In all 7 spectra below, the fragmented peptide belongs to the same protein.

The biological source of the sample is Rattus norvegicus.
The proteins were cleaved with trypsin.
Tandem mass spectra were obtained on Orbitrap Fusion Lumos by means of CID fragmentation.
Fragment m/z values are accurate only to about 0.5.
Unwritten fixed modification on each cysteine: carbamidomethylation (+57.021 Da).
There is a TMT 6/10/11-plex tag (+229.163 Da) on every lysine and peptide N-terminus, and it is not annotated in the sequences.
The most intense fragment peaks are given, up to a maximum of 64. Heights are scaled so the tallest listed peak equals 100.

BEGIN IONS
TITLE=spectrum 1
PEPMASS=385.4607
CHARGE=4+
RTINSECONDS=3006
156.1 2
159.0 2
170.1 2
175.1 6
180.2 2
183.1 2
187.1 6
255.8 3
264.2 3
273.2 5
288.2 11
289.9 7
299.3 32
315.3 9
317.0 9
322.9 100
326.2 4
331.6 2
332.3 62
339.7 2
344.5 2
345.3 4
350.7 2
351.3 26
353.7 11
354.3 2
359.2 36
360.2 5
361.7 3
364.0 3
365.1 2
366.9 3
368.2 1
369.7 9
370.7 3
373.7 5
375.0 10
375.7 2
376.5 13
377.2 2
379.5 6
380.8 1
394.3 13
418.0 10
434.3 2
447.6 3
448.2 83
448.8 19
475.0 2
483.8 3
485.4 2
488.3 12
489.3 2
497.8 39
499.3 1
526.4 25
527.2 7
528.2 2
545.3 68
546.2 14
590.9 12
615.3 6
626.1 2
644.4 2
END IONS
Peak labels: y6^2+ 322.9, b5^2+ 448.2, y5 545.3, b6^3+ 332.3, b6^2+ 497.8, y3 359.2, b5^3+ 299.3, b7^3+ 351.3, b7^2+ 526.4, y5 13C 546.2, b8^3+ 394.3, y4 488.3, b8^2+ 590.9, y2 288.2, b9^3+ 418.0, b3^2+ 315.3, y1 175.1, y3 13C 360.2, y5^2+ 273.2, y4 13C 489.3, y6 644.4
Possible peptides:
* RNEHEVGEAIR [99%]

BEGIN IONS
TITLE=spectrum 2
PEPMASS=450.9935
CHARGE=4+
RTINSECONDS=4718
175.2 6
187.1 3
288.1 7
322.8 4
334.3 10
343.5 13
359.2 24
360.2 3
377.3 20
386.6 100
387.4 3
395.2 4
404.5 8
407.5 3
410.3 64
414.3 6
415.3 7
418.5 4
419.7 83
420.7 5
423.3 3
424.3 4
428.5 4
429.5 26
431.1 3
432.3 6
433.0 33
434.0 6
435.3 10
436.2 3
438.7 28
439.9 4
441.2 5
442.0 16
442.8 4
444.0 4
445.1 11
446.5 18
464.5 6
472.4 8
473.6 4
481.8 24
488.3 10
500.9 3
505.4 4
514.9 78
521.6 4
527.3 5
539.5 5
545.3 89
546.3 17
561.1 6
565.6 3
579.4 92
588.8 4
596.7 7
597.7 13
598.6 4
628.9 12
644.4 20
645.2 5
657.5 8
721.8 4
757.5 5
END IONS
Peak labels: b7^3+ 386.6, b7^2+ 579.4, y5 545.3, b8^3+ 419.7, b6^2+ 514.9, b9^3+ 438.7, b10^3+ 481.8, y3 359.2, y6 644.4, y5 13C 546.3, b8^2+ 628.9, y4 488.3, y2 288.1, y1 175.2, y6 13C 645.2, y6^2+ 322.8, y3 13C 360.2
Possible peptides:
* VYRNEHEVGEAIR [99%]

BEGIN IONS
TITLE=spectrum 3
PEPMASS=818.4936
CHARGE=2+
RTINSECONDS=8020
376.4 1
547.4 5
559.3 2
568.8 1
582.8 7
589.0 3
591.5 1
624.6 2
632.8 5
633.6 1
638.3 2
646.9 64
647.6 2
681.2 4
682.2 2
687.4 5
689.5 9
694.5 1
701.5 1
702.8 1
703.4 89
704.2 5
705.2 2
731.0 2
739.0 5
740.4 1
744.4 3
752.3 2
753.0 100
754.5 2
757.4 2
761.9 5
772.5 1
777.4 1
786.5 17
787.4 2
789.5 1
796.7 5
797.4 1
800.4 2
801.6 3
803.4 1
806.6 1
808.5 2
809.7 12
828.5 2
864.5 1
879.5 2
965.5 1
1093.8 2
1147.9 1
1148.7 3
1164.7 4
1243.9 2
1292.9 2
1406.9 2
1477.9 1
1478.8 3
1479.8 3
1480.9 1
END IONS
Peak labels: b9^2+ 753.0, b8^2+ 703.4, b7^2+ 646.9, precursor-H2O^2+ 809.7, b5^2+ 547.4, b6 1164.7, b7 1292.9, b5 1093.8
Possible peptides:
* YNKTQAQIVL [99%]

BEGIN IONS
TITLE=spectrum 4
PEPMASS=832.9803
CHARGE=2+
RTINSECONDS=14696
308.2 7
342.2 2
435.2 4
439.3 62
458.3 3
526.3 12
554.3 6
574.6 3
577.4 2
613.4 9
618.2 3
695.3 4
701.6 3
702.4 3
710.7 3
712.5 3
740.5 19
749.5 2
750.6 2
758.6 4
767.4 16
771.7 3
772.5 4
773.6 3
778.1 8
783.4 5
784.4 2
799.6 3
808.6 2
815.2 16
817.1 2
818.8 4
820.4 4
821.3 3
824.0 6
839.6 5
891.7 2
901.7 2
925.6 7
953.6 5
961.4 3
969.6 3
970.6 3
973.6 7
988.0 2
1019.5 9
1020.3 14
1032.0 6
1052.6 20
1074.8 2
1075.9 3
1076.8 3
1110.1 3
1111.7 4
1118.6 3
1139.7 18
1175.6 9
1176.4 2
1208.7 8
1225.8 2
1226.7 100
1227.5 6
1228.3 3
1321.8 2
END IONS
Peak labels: b9 1226.7, y4 439.3, b7 1052.6, b4 740.5, b8 1139.7, y5 or a3 526.3, y6 613.4, b9-H2O 1208.7, precursor-H2O^2+ 824.0, b6 953.6, b5 839.6, y3 342.2, y8-H2O 808.6, y12 1321.8
Possible peptides:
* NPLWVNVSSPPLL [99%]

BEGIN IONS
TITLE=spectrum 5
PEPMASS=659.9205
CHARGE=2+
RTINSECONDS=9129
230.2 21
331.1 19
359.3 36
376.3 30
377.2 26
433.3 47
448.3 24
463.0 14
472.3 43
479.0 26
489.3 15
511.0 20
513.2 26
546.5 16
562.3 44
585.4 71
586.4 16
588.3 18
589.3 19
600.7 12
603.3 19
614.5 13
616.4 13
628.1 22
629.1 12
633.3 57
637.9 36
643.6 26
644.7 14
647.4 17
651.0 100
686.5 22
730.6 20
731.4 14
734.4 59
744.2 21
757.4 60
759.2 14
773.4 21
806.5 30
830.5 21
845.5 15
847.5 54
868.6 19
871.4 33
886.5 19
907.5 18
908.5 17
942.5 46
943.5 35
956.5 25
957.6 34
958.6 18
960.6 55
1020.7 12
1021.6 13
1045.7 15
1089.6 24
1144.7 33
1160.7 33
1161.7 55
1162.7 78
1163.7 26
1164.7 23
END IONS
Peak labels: precursor-H2O^2+ 651.0, b3 585.4, y5 734.4, y4 633.3, y7 960.6, y6 847.5, y2 433.3, b2 472.3, b1 359.3, y1 376.3, b4 686.5, b5 773.4, y6-NH3 830.5, a1 331.1, b6 886.5, b6-H2O 868.6, b3 13C 586.4, y4-NH3 616.4
Possible peptides:
* ELLTSLGK [99%]

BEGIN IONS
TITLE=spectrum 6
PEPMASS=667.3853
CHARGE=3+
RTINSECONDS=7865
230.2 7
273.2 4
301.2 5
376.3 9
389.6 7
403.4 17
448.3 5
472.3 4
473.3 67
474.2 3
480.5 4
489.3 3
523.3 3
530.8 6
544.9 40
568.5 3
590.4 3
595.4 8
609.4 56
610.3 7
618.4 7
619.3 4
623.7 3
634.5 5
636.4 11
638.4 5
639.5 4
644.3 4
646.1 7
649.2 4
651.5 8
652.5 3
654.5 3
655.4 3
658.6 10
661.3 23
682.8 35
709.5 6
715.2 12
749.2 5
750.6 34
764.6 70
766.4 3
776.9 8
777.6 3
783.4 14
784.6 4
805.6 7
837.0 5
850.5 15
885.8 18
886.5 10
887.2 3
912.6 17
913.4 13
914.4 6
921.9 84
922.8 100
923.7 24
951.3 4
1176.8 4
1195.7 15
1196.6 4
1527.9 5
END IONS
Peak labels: b9^2+ 764.6, y2 473.3, b7^2+ 609.4, b6^2+ 544.9, b8^2+ 682.8, b3^2+ 403.4, y5 912.6, y8 1195.7, y10^2+ 850.5, y4 783.4, y3 636.4, y1 376.3, y3-H2O 618.4, b3 805.6, b9 1527.9, b2 448.3, b1 301.2, y4 13C 784.6, y8 13C 1196.6, a1 273.2, b5^2+ 480.5, y2 13C 474.2, y4-NH3 766.4
Possible peptides:
* AFKPGEEFYPK [99%]

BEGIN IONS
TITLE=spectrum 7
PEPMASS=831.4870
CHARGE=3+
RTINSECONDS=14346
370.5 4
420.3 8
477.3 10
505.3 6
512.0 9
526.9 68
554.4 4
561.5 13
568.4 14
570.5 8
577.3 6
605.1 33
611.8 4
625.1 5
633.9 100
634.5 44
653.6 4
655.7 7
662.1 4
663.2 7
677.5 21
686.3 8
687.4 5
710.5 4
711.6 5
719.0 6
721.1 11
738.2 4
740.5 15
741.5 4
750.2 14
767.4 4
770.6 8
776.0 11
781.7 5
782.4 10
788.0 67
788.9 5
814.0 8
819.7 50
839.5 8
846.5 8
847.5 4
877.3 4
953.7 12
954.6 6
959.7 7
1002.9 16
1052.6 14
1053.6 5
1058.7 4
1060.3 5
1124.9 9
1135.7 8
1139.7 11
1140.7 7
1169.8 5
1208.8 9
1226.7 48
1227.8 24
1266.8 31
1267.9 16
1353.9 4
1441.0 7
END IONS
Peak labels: y9^2+ 633.9, b7^2+ 526.9, b9 1226.7, b9-H2O^2+ 605.1, y9 1266.8, b9 13C 1227.8, y10^2+ 677.5, b14^2+ 1002.9, y9 13C 1267.9, b4 740.5, b7 1052.6, b6 953.7, y11^2+ 721.1, b8 1139.7, b6^2+ 477.3, b16^2+ 1124.9, y5 846.5, b8^2+ 570.5, b5 839.5, y12^2+ 770.6, y11 1441.0, b8 13C 1140.7, y6 959.7, b6 13C 954.6, y8 1169.8, b7 13C 1053.6, b15^2+ 1060.3, b3 554.4, y10 1353.9, y5 13C 847.5, y14^2+ 877.3, b4 13C 741.5, b12^2+ 767.4
Possible peptides:
* NPLWVNVSSPPLLKDELL [99%]

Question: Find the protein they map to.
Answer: Aldo-keto reductase family 1 member D1 (Akr1d1, P31210).

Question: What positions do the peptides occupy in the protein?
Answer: VYRNEHEVGEAIR (56-68), RNEHEVGEAIR (58-68), AFKPGEEFYPK (123-133), NPLWVNVSSPPLL (227-239), NPLWVNVSSPPLLKDELL (227-244), ELLTSLGK (242-249), YNKTQAQIVL (251-260).

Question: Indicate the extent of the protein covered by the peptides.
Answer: Covered residues: 57/326 (17%).